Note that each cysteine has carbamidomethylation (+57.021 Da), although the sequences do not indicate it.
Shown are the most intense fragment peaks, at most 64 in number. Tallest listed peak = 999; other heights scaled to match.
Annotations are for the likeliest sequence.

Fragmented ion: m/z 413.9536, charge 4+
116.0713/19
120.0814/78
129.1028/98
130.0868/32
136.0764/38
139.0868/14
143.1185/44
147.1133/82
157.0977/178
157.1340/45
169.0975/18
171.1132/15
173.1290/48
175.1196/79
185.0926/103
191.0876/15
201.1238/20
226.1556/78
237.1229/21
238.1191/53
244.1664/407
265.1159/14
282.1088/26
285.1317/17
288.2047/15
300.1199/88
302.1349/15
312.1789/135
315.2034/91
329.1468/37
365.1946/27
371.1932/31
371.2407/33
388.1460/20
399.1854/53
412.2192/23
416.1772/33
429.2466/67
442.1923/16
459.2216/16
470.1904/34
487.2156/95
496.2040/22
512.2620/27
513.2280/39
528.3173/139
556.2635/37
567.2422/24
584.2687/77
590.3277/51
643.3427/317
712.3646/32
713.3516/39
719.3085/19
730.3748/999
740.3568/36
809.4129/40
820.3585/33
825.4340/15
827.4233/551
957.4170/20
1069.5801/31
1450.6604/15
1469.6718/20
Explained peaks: {"y1": 175.1196, "y2": 312.1789, "y5": 719.3085, "y6": 820.3585, "y7": 957.4170, "y12-18": 1450.6604, "a2": 157.1340, "Imm-F": 120.0814, "Imm-Y": 136.0764}
Peptide: ALHGGIFHTYEDHR - 90%
Precursor error: -0.1 ppm
Explained intensity: 9%
From protein: 3-phosphoshikimate 1-carboxyvinyltransferase (aroA1, A0ABY3Z0P3)
Location: 394-407
Species: Streptomyces rimosus
Measured neutral mass: 1651.785 Da
Order not shown by the fragments: A1-F7, Y10-D12

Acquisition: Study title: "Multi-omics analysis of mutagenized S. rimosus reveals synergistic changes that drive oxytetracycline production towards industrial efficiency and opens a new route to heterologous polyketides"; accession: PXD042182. Organism(s): Streptomyces rimosus subsp. rimosus. The sample: material: cells. The proteins were cleaved with trypsin. The instrument was Q Exactive HF. Processing: isotope clusters collapsed and converted to charge 1; other peaks left as measured.